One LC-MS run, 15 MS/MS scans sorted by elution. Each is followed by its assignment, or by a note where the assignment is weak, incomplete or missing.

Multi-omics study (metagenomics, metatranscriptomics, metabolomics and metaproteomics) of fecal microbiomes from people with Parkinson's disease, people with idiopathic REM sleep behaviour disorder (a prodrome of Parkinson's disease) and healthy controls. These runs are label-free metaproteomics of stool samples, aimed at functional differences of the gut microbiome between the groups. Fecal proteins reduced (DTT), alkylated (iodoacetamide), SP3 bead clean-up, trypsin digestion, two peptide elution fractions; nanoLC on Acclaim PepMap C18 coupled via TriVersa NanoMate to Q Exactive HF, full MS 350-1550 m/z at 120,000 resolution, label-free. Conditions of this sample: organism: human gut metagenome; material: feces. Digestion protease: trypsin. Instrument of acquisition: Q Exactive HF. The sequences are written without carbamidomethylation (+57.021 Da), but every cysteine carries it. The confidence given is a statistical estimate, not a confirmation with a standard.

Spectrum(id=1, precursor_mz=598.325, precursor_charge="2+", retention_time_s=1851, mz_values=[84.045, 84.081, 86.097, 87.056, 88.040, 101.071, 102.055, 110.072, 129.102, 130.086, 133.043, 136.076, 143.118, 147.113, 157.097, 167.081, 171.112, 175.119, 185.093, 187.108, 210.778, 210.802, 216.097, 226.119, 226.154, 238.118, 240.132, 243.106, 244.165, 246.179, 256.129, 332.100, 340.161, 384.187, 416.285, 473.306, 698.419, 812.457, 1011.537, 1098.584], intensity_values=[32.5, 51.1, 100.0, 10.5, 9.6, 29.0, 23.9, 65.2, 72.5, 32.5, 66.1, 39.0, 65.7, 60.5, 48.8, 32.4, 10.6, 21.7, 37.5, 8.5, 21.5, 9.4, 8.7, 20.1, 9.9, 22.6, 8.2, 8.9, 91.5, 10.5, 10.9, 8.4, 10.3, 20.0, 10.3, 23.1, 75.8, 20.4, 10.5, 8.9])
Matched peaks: nothing assigned
Sequences that fit: unknown

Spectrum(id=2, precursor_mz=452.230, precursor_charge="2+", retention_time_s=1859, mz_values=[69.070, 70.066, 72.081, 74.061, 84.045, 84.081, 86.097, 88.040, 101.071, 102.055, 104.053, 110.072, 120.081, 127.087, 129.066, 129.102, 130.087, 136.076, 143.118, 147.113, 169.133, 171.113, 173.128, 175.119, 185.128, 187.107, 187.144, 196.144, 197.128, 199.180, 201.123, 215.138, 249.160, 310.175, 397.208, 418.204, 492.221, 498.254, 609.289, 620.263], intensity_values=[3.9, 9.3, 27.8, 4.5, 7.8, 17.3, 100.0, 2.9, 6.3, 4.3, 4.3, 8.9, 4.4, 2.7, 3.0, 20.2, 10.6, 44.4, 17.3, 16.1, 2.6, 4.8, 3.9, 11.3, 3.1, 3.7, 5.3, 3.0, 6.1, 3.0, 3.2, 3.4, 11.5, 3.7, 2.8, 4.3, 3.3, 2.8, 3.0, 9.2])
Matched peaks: nothing assigned
Sequences that fit: unknown

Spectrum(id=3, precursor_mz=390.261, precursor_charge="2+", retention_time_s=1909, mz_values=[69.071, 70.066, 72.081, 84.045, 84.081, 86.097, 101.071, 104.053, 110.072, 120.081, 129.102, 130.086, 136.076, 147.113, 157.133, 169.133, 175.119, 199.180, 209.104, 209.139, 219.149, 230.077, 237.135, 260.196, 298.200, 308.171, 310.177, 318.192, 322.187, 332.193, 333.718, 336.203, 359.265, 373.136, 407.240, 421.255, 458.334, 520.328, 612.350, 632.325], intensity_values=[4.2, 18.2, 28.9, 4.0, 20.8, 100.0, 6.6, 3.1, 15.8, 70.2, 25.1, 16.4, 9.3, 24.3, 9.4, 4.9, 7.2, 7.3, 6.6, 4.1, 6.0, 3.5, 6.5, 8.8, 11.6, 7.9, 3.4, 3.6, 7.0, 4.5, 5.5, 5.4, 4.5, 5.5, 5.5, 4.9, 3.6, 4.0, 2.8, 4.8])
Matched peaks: 86.097 (imm L/I); 72.081 (imm V); 129.102 (y_1-H2O); 147.113 (y_1); 84.081 (imm K-NH3); 130.086 (y_1-NH3); 110.072 (imm H); 298.200 (y_5 2+); 157.133 (a_2); 260.196 (y_2); 308.171 (AHV internal); 322.187 (b_3); 209.104 (AH internal); 237.135 (HV internal); 407.240 (AHVV internal); 333.718 (y_6 2+); 336.203 (HVV internal); 421.255 (b_4); 359.265 (y_3); 209.139 (HV-CO internal); 520.328 (b_5); 458.334 (y_4)
Sequences that fit:
* IAHVVLK [highly likely]

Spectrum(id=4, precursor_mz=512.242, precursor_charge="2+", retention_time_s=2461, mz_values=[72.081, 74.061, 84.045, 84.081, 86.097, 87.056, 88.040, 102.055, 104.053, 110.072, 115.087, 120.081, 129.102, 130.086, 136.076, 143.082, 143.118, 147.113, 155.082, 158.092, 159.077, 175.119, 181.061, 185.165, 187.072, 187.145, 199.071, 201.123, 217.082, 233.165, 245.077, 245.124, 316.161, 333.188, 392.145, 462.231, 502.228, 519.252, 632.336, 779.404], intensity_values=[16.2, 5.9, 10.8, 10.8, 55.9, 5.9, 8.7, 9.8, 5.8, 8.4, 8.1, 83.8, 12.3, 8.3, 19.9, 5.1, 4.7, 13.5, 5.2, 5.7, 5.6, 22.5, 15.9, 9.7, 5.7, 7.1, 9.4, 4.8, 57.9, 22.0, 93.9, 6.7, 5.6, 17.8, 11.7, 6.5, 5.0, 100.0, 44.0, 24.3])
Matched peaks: 519.252 (y_5); 245.077 (b_2); 120.081 (imm F); 217.082 (a_2); 86.097 (imm L/I); 632.336 (y_6); 779.404 (y_7); 175.119 (y_1); 333.188 (y_3); 392.145 (b_3); 84.045 (imm E-H2O); 102.055 (imm E); 88.040 (a_1); 245.124 (y_2-NH3); 462.231 (y_4); 158.092 (y_1-NH3); 187.072 (GE internal); 159.077 (AS internal); 316.161 (y_3-NH3); 502.228 (y_5-NH3)
Sequences that fit:
* DEFIGEASR [highly likely]

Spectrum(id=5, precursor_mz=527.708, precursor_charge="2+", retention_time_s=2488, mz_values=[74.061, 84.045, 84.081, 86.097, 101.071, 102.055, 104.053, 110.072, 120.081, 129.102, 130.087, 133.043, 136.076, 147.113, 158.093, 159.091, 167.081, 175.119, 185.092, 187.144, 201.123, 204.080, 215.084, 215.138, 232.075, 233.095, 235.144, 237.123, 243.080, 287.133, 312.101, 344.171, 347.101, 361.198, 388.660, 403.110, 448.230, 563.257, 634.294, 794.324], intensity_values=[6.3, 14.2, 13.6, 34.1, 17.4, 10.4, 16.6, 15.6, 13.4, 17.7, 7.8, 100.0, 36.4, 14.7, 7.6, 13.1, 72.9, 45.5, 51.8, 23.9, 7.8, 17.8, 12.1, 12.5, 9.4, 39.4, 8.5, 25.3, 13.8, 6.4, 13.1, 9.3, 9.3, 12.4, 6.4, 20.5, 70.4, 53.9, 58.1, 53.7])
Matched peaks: 133.043 (imm C(cam)); 448.230 (y_3); 634.294 (y_5); 563.257 (y_4); 794.324 (y_6); 175.119 (y_1); 233.095 (a_2); 403.110 (b_3-H2O); 204.080 (CA-CO internal); 104.053 (imm M); 84.045 (imm E-H2O); 243.080 (b_2-H2O); 159.091 (imm W); 361.198 (y_2); 102.055 (a_1); 232.075 (CA internal); 344.171 (y_2-NH3); 347.101 (CAD internal); 158.093 (y_1-NH3); 388.660 (y_6-H2O 2+)
Sequences that fit:
* EMCADSWR [almost certain]

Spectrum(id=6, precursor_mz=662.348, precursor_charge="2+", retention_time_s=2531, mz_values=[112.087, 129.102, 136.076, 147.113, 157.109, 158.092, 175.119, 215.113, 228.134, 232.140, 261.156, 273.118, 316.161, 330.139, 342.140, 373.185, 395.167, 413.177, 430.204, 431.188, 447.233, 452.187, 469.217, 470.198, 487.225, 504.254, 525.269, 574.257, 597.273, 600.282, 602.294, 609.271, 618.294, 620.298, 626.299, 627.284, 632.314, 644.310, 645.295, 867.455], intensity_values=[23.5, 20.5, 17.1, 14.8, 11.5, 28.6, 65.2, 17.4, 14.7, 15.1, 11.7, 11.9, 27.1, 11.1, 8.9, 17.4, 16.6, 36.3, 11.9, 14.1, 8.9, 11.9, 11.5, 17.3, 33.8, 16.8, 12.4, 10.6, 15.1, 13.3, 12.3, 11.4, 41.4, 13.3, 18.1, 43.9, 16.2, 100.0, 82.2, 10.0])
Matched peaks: 129.102 (y_1-H2O); 136.076 (imm Y); 147.113 (y_1); 228.134 (b_2); 525.269 (y_4); 261.156 (y_2); 867.455 (y_7)
Sequences that fit:
* LNTQTQLTYNK [more likely than not]

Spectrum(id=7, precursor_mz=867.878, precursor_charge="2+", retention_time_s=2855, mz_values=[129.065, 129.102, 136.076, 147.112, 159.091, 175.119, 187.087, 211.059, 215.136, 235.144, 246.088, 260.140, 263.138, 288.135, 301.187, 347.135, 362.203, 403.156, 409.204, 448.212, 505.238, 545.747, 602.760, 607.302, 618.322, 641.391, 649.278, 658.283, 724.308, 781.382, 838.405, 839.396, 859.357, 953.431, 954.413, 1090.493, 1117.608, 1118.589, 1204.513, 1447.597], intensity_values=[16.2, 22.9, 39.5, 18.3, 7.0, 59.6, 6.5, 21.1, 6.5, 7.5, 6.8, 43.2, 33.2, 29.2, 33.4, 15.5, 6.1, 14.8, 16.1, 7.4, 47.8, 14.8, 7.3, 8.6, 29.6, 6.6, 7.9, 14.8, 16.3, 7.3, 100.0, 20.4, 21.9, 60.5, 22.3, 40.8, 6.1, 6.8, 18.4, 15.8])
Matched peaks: nothing assigned
Sequences that fit: no reliable match

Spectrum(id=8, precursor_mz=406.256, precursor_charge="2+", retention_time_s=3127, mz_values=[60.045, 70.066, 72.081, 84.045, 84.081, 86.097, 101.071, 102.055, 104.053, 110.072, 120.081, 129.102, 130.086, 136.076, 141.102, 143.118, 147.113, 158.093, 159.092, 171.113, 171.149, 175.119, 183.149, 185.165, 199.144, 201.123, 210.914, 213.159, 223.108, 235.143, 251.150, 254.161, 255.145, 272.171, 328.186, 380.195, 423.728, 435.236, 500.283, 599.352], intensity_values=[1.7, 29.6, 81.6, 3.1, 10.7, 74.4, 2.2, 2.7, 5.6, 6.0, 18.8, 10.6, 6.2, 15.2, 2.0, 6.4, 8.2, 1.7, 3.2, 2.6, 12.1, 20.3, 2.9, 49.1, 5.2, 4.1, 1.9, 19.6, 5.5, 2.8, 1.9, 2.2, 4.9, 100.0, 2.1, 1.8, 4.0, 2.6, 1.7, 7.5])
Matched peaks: 272.171 (y_2); 72.081 (imm V); 86.097 (imm L/I); 185.165 (a_2); 70.066 (imm P); 175.119 (y_1); 213.159 (b_2); 599.352 (y_5); 255.145 (y_2-NH3); 254.161 (y_2-H2O); 328.186 (VLD internal); 500.283 (y_4); 158.093 (y_1-NH3)
Sequences that fit:
* VLVLDPR [less likely]

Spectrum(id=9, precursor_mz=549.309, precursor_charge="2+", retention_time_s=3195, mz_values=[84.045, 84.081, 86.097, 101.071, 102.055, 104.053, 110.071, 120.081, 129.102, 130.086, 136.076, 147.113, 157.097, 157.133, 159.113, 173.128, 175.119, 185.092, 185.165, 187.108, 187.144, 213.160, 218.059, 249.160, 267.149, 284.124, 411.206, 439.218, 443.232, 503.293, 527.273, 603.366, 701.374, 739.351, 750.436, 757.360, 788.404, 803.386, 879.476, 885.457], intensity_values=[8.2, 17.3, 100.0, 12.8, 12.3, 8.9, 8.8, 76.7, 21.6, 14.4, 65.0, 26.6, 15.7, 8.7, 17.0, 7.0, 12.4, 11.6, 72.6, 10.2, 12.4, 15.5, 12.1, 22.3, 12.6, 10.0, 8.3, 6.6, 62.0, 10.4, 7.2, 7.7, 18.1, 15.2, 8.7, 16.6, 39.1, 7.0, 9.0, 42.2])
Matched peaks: 86.097 (imm L/I); 185.165 (a_2); 443.232 (y_7 2+); 885.457 (y_7); 788.404 (y_6); 147.113 (y_1); 129.102 (y_1-H2O); 701.374 (y_5); 84.081 (imm K-NH3); 157.097 (PS-CO internal); 213.160 (b_2); 739.351 (PSWRPD internal); 130.086 (y_1-NH3); 185.092 (PS internal); 527.273 (PSWR internal)
Sequences that fit:
* VLPSWRPDK [more likely than not]

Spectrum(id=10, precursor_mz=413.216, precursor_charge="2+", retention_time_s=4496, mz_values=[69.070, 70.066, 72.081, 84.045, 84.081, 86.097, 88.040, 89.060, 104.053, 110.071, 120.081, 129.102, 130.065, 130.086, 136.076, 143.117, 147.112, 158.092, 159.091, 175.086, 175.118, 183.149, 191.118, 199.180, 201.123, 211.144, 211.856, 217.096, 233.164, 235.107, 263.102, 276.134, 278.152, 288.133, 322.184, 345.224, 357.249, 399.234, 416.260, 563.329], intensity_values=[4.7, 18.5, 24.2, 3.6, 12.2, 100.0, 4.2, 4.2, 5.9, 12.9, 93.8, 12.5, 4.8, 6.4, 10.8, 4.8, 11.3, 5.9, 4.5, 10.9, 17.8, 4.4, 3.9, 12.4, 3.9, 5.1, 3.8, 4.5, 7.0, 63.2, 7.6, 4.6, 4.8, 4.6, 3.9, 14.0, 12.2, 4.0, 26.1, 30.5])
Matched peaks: 86.097 (imm L/I); 120.081 (imm F); 235.107 (a_2); 563.329 (y_5); 416.260 (y_4); 175.118 (y_1); 345.224 (y_3); 263.102 (b_2); 158.092 (y_1-NH3); 276.134 (FAG internal); 88.040 (a_1); 399.234 (y_4-NH3)
Sequences that fit:
* DFFAGIR [less likely]
* DFFAGLR [less likely]

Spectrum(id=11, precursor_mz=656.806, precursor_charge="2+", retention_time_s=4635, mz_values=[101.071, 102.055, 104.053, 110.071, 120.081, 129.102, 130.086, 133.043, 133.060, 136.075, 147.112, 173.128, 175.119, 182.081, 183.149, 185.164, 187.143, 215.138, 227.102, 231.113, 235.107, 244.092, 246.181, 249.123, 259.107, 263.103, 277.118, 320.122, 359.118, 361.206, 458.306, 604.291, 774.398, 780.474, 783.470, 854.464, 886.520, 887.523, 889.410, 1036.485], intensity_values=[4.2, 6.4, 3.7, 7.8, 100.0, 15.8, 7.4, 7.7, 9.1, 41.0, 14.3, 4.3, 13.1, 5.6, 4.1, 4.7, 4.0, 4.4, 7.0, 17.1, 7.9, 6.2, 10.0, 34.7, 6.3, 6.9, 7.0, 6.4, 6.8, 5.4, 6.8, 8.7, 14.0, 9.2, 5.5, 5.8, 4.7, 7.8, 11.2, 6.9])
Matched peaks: nothing assigned
Sequences that fit: no reliable match

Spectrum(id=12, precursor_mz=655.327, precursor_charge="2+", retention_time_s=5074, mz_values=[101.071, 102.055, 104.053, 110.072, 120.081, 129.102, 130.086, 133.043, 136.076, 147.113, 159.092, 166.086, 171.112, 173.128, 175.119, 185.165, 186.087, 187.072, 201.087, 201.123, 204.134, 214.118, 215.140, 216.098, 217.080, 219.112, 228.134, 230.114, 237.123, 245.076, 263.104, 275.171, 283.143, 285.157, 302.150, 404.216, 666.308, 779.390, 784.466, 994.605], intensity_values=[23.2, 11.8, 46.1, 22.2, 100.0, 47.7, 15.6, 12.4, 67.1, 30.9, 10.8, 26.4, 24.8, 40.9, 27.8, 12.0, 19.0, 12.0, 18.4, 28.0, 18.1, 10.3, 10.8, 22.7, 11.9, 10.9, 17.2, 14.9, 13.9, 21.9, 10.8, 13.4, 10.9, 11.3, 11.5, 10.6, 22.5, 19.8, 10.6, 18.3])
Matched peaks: nothing assigned
Sequences that fit: none found

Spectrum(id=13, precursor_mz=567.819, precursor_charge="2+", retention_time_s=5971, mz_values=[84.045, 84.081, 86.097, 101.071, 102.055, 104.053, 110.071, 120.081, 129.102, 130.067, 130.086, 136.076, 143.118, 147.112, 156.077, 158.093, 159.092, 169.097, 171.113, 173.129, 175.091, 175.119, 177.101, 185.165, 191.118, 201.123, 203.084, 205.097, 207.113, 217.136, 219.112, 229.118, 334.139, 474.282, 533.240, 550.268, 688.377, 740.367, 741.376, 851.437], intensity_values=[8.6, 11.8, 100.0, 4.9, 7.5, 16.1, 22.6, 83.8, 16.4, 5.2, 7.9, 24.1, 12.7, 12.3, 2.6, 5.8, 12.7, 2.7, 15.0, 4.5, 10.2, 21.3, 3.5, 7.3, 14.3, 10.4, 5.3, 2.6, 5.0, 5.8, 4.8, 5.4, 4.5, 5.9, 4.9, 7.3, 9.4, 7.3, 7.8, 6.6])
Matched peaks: 86.097 (imm L/I); 136.076 (imm Y); 175.119 (y_1); 171.113 (b_2); 143.118 (a_2); 159.092 (imm W); 688.377 (y_5); 851.437 (y_6); 474.282 (y_3); 158.093 (y_1-NH3)
Sequences that fit:
* VALYVDWIR [highly likely]

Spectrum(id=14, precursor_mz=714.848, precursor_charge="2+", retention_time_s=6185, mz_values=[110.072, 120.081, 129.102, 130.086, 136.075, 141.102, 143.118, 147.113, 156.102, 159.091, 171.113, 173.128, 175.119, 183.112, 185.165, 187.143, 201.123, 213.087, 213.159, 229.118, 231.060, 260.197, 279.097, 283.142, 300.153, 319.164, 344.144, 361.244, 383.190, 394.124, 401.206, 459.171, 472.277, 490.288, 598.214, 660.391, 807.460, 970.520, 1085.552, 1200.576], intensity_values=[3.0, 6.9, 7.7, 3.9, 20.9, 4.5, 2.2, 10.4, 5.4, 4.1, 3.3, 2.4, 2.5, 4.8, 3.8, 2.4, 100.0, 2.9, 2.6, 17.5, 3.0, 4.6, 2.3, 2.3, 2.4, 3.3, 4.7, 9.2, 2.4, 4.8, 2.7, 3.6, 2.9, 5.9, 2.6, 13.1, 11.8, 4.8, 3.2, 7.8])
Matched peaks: nothing assigned
Sequences that fit: unknown

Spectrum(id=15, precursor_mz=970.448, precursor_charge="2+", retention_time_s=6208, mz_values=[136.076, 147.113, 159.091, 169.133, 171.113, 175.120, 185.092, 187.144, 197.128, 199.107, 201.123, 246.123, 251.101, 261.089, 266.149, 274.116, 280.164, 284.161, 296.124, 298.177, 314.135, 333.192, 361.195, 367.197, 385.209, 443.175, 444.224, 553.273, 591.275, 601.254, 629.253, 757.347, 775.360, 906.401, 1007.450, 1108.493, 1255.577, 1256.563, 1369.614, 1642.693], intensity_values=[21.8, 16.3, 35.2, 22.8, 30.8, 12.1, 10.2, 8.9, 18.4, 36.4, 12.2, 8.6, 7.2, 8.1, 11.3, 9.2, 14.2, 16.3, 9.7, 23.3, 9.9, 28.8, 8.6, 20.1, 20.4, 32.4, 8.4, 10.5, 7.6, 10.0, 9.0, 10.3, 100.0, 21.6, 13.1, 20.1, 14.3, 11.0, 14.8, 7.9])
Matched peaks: nothing assigned
Sequences that fit: none found